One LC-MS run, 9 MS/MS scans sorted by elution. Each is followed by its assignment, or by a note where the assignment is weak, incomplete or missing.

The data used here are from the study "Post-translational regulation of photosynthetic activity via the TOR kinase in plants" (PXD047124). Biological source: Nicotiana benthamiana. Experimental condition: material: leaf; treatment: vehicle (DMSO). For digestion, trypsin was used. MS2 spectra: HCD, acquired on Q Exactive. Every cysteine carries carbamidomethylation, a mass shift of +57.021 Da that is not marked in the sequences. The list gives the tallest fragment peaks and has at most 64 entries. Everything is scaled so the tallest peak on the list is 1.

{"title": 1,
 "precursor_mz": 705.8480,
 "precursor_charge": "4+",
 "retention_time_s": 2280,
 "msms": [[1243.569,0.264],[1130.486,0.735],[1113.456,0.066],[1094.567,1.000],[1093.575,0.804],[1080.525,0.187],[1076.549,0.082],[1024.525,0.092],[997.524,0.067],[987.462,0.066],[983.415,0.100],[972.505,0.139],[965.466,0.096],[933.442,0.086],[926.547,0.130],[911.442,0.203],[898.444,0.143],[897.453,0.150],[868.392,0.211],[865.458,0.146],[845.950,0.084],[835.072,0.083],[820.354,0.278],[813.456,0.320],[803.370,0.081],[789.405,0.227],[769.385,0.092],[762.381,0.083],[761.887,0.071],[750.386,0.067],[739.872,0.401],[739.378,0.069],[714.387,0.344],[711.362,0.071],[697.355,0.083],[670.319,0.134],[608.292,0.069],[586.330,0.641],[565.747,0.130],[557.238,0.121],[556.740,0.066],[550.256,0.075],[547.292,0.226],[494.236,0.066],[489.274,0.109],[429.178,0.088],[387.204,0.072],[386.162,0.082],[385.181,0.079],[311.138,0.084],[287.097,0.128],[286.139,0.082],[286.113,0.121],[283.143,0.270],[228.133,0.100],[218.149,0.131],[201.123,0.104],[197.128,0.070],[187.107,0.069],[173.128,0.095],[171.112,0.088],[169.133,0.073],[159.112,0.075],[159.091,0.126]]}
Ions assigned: 1093.575: y9; 1130.486: b9; 739.872: y13^2; 283.143: a2; 1243.569: b10; 789.405: y14^2; 547.292: y9^2; 868.392: b7; 897.453: y7; 218.149: y2; 565.747: b9^2; 287.097: internal-GN[Deamidated]N; 557.238: b9-17^2; 489.274: y4; 201.123: y2-17; 845.950: y15^2; 311.138: b2; 1076.549: y9-17; 550.256: internal-YTRE; 169.133: internal-VP-28; 711.362: y12^2; 197.128: internal-VP; 750.386: y6; 1113.456: b9-17; 556.740: b9-18^2
Leading candidate: FYTREGNFDLVGN[Deamidated]NVPVFFNRDAK
Match confidence: low, 50%
Close rivals: FYTREGNFDLVGNN[Deamidated]VPVFFNRDAK - low, 40%
Too few site-determining ions to place the modification firmly.

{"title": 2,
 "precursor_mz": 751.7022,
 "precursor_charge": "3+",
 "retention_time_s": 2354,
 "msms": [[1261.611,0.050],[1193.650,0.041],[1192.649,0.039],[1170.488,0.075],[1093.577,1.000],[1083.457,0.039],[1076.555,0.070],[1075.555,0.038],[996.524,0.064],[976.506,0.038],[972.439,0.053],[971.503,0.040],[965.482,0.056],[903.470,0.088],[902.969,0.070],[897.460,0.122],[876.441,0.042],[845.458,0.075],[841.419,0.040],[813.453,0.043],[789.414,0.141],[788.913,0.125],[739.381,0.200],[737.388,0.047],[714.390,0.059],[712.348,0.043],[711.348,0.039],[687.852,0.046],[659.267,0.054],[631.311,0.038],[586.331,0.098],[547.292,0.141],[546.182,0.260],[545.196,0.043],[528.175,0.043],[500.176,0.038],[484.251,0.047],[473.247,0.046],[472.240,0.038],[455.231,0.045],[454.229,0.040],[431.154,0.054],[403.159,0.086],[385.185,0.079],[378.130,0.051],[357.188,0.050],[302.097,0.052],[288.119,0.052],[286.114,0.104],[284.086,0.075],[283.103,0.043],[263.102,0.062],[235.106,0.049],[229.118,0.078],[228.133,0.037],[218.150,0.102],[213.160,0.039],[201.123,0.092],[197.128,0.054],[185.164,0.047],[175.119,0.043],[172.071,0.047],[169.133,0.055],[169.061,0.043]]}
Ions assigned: 1093.577: y9; 546.182: b5-18; 739.381: y13^2; 547.292: y9^2; 789.414: y14^2 13C; 788.913: y14^2; 897.460: y7; 286.114: internal-GNN; 218.150: y2; 201.123: y2-17; 903.470: y16^2 13C; 385.185: internal-VGNN; 229.118: internal-DL; 284.086: b3-18; 845.458: y15^2; 902.969: y16^2; 1076.555: y9-17; 996.524: y8; 263.102: internal-N[Deamidated]F; 169.133: internal-VP-28; 659.267: b6-18; 197.128: internal-VP; 431.154: b4-18; 302.097: b3; 378.130: internal-N[Deamidated]FD; 235.106: internal-N[Deamidated]F-28; 185.164: internal-LV-28; 172.071: internal-GN; 169.061: b2-18; 1193.650: y10 13C; 213.160: internal-LV; 1192.649: y10; 1075.555: y9-18; 976.506: y17^2
Leading candidate: EGN[Deamidated]FDLVGNNVPVFFNRDAK
Match confidence: very high, 98%

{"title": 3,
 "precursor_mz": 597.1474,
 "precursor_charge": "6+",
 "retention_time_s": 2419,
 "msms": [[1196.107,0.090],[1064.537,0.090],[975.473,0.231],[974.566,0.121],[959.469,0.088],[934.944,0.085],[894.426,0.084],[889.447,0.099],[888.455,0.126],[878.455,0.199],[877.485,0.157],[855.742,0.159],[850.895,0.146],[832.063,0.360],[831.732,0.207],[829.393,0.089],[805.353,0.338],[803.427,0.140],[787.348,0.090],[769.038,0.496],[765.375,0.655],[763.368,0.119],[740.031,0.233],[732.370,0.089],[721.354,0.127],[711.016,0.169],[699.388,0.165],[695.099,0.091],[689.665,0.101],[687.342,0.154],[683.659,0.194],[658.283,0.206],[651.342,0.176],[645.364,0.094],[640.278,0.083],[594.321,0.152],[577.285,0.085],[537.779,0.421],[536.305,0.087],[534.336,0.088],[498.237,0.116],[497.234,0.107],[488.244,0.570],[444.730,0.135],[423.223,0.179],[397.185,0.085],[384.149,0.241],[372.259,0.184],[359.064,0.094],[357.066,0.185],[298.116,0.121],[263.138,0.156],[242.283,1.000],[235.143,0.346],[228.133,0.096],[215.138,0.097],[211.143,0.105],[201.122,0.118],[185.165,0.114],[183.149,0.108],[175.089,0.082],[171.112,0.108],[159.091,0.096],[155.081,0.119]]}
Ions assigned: 488.244: y9^2; 537.779: y10^2; 235.143: a2; 975.473: y9; 699.388: y13^2; 263.138: b2; 594.321: y11^2; 444.730: y8^2; 888.455: y8; 689.665: b18^3; 159.091: Imm-W; 645.364: y5; 934.944: b16^2
Leading candidate: YVLEGHDRGVNWASFHPTLPLIVSGADDRQVK isolated at M+1
Match confidence: high, 90%

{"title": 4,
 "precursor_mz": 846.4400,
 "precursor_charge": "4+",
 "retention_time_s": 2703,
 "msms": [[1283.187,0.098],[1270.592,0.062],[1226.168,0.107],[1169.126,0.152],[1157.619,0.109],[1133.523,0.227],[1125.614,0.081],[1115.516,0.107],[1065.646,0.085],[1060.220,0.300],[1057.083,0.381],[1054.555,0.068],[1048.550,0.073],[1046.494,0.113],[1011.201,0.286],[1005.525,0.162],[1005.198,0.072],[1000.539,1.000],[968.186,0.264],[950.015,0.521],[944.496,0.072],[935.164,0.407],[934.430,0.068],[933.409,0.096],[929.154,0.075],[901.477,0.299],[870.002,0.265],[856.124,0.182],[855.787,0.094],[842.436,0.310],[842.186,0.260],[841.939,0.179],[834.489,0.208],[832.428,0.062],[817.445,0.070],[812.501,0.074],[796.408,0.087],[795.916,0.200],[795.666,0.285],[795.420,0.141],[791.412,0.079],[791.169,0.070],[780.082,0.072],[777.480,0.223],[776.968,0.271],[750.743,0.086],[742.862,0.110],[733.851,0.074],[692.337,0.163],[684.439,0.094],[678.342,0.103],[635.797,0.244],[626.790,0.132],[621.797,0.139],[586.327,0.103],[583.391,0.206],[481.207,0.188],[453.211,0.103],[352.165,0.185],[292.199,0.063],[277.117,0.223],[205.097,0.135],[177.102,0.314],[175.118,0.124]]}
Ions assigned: 1000.539: y18^2; 950.015: y17^2; 935.164: y25^3; 1057.083: y19^2; 177.102: a2; 842.436: prec-17^4 13C; 1060.220: y28^3; 901.477: y24^3; 1011.201: y27^3; 795.666: y28^4 13C; 776.968: y14^2; 870.002: y16^2; 968.186: y26^3; 842.186: prec-17^4; 635.797: b11^2; 1133.523: b10; 277.117: internal-FE; 834.489: y15^2; 583.391: y5; 795.916: y28^4 13C2; 481.207: b4; 352.165: b3; 856.124: y23^3 13C; 841.939: prec-18^4; 692.337: b12^2; 1169.126: y21^2; 795.420: y28^4; 205.097: b2; 626.790: b11-18^2; 175.118: y1; 1046.494: b9; 742.862: b13^2; 1115.516: b10-18; 453.211: a4; 1283.187: y23^2; 933.409: b8; 855.787: y23^3; 684.439: y6; 750.743: y20^3; 1065.646: y10; 1125.614: y20^2; 733.851: b13-18^2; 812.501: y7; 817.445: y22^3; 292.199: y5^2; 1270.592: b11
Leading candidate: GFFEVTHDISHLTCADFLRAPGVQTPVIVR
Match confidence: moderate, 75%

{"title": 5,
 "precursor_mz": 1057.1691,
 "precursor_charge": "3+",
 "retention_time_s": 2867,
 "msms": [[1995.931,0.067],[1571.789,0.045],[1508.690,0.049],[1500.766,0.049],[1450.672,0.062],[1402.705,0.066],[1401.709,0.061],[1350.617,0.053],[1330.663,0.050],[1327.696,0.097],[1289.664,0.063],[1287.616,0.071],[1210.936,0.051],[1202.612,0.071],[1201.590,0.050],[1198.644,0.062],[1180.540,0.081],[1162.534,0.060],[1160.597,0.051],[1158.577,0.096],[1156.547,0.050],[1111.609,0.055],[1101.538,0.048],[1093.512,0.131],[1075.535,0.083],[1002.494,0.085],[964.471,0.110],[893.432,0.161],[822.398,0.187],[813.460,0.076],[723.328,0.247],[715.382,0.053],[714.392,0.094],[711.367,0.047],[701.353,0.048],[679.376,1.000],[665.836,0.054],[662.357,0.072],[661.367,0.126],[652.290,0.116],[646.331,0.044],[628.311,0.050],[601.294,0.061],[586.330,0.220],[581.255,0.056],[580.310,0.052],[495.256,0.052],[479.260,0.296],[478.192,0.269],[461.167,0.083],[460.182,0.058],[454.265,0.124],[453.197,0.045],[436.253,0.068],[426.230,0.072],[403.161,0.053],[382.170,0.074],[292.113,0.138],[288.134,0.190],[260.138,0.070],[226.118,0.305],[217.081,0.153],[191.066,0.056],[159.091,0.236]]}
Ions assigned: 679.376: b7; 479.260: internal-PQPGV; 478.192: y4; 159.091: Imm-W; 292.113: y3; 661.367: b7-18; 662.357: b7-17; 426.230: b4; 1202.612: b12; 1402.705: b15 13C; 1401.709: b15; 460.182: y4-18; 191.066: y2; 581.255: internal-PPEEAG; 403.161: internal-WTD; 580.310: b6; 1330.663: b14; 1500.766: b16; 453.197: internal-PPEE; 1571.789: b17
Leading candidate: VTPQPGVPPEEAGAAVAAESSTGTWTTVWTDG
Match confidence: high, 90%

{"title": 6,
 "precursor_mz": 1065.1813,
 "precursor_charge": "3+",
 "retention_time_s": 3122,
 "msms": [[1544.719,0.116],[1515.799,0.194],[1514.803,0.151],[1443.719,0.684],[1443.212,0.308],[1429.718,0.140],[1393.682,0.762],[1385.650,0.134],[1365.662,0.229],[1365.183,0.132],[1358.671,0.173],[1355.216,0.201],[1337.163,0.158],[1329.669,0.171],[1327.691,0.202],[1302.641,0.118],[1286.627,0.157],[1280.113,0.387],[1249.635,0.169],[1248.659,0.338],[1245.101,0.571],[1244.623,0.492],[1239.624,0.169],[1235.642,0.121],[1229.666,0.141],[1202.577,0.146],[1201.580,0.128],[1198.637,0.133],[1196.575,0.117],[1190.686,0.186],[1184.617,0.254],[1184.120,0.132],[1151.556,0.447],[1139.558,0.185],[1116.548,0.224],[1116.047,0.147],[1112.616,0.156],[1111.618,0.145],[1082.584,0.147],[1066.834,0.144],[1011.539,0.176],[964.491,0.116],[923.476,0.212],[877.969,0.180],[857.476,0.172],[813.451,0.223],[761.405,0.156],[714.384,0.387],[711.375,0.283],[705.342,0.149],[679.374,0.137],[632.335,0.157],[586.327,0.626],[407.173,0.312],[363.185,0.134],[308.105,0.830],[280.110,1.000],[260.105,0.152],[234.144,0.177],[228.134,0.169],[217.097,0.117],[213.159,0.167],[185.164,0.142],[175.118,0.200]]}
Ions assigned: 280.110: a2; 308.105: b2; 1393.682: y26^2; 1443.719: y27^2 13C; 1245.101: b23^2; 1244.623: y22^2; 1151.556: y21^2; 1280.113: y23^2; 407.173: b3; 1443.212: y27^2; 1116.548: y20^2 13C; 1139.558: y10; 234.144: y2; 228.134: internal-GGL; 213.159: internal-VL; 1286.627: y11; 761.405: y7; 705.342: b7; 1116.047: y20^2; 185.164: internal-VL-28; 363.185: y3; 1365.183: y25^2
Leading candidate: CFVGGLAWATTDRTLGEAFSQYGEVLESK isolated at M+1
Match confidence: high, 90%
From protein: Glycine-rich RNA-binding protein-like (LOC104249507, Q40425)
Location: 8-36

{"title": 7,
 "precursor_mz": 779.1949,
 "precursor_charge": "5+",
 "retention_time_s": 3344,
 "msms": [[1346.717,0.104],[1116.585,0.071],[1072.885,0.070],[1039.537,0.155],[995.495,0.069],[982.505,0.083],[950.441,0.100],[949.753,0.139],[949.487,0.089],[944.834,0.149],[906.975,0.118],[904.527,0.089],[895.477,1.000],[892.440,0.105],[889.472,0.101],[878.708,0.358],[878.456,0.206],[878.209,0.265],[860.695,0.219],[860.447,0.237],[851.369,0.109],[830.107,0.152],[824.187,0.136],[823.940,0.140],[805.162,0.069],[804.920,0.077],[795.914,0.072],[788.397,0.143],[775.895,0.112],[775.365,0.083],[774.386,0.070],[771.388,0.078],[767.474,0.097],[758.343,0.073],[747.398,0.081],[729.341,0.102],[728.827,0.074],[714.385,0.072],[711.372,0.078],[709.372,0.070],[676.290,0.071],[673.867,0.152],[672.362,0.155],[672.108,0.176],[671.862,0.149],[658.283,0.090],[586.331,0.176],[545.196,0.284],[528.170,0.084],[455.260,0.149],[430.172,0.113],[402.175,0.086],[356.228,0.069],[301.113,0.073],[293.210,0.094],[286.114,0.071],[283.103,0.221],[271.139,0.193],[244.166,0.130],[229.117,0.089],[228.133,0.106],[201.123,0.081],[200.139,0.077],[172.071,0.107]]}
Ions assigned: 895.477: y23^3; 545.196: b5-18; 283.103: b3-18; 271.139: internal-VGN; 673.867: y12^2; 830.107: y21^3; 455.260: y4; 244.166: y2; 430.172: b4-18; 228.133: y4^2; 1346.717: y12; 767.474: y7; 658.283: b6-18; 904.527: y8; 775.365: b7; 747.398: y13^2; 758.343: b7-17; 301.113: b3; 676.290: b6; 1072.885: y28^3
Leading candidate: EGNFDLVGNN[Deamidated]FPVFFIRDGMKFPDMVHALKPNPK
Match confidence: very low, 15%
Close rivals: EGNFDLVGNNFPVFFIRDGMKFPDMVHALKPNPK isolated at M+1 - very low, 10%; EGNFDLVGN[Deamidated]NFPVFFIRDGMKFPDMVHALKPNPK - very low, 10%

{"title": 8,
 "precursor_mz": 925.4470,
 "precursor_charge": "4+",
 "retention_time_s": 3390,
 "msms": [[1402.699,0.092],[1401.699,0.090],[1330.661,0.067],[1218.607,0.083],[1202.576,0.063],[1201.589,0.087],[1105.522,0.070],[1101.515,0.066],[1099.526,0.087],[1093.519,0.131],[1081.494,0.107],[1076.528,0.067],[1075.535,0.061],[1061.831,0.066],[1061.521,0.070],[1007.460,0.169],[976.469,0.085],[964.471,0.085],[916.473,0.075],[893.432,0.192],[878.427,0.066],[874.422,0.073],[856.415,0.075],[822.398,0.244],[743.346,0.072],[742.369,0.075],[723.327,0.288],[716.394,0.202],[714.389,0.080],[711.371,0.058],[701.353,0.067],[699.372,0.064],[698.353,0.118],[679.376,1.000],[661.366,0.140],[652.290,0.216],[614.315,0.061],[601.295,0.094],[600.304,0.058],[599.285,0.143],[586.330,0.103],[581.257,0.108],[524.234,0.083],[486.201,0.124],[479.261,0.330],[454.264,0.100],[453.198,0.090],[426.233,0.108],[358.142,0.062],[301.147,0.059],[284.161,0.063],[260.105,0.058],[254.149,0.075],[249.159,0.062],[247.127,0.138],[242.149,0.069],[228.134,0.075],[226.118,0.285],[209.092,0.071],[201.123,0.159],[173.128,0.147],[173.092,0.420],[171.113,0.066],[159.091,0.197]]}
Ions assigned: 679.376: b7; 479.261: internal-PQPGV; 159.091: Imm-W; 1007.460: y9; 201.123: b2; 173.128: a2; 661.366: b7-18; 247.127: y2; 581.257: internal-PPEEAG; 426.233: b4; 1402.699: b15 13C; 1401.699: b15; 453.198: internal-PPEE; 524.234: internal-PPEEA; 254.149: internal-PGV; 242.149: internal-AAV; 1330.661: b14
Leading candidate: VTPQPGVPPEEAGAAVAAESSTGTWTTVWTDGLTSLD
Match confidence: low, 60%

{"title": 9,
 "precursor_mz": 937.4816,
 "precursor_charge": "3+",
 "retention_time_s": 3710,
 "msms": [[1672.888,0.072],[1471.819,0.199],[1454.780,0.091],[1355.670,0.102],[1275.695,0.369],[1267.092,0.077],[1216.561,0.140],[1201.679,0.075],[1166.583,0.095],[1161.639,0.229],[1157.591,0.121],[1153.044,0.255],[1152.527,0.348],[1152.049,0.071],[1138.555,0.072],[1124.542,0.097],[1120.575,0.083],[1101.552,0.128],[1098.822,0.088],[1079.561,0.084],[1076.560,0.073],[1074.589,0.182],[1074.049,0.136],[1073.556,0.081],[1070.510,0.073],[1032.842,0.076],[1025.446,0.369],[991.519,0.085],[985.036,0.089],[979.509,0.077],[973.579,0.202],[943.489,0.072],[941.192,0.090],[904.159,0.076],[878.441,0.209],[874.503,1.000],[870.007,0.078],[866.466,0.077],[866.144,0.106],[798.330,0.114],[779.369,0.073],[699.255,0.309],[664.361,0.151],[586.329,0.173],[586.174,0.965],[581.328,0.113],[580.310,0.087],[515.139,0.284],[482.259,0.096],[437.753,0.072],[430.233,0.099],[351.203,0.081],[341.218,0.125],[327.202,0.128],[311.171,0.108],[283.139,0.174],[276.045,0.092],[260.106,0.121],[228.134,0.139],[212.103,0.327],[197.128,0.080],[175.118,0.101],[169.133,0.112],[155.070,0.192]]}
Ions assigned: 874.503: y8; 586.174: b5; 1025.446: b9; 1275.695: y12; 212.103: internal-NP; 699.255: b6; 515.139: b4; 1161.639: y11; 973.579: y9; 1471.819: y14; 664.361: y6; 228.134: internal-NL; 327.202: internal-IVN; 341.218: internal-NLI; 798.330: b7; 581.328: y11^2; 311.171: internal-NPV; 482.259: internal-PIAAE; 1454.780: y14-17; 197.128: y3^2; 437.753: y8^2; 1672.888: y16; 1138.555: b10
Leading candidate: CCPN[Ammonia-loss]AIVNLISNPVNSTVPIAAEVFK
Match confidence: moderate, 70%